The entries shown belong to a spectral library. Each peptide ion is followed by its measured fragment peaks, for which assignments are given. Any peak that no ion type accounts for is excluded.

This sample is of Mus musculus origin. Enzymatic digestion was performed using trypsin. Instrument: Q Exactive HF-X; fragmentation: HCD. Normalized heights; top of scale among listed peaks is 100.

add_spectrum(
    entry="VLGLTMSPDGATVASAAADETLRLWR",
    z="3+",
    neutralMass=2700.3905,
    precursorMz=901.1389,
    moz=[213.160, 254.150, 270.181, 272.160, 355.270, 383.265, 385.246, 466.303, 474.281, 484.316, 597.346, 615.353, 684.373, 730.388, 779.919, 780.424, 830.448, 894.472, 951.984, 973.557, 1000.513, 1044.027, 1109.552, 1160.080, 1216.628, 1245.130, 1442.739],
    intensity=[21, 8, 42, 10, 12, 4, 3, 5, 3, 3, 3, 3, 2, 3, 2, 3, 6, 49, 8, 13, 100, 69, 46, 59, 4, 25, 2],
    ion=["b2", "internal-GLT-H2O", "b3", "internal-GLT", "a4", "b4", "internal-LGLT", "b5-H2O", "y3", "b5", "b6-H2O", "b6", "b7-H2O", "y13(2+)", "y14(2+)", "y14(2+) 13C", "y15(2+)", "y17(2+)", "y18(2+)", "y7", "y19(2+)", "y20(2+)", "y21(2+)", "y22(2+)", "y23(2+)", "y24(2+)", "y13-NH3"]
)
Certainty: high

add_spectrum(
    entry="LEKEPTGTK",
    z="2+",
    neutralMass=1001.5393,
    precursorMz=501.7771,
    moz=[70.066, 84.081, 86.097, 129.103, 130.087, 147.113, 215.140, 243.134, 305.182, 372.202, 380.714, 436.229, 445.235, 485.271, 614.313, 632.328, 760.419, 871.454, 889.469],
    intensity=[4, 28, 67, 100, 9, 17, 36, 18, 6, 5, 19, 13, 6, 5, 14, 18, 42, 3, 9],
    ion=["imm P", "imm K-NH3", "imm L/I", "y1-H2O", "y1-NH3", "y1", "a2", "b2", "y3", "y7-NH3(2+)", "y7(2+)", "y8-H2O(2+)", "y8(2+)", "y5-H2O", "y6-H2O", "y6", "y7", "y8-H2O", "y8"]
)
Certainty: high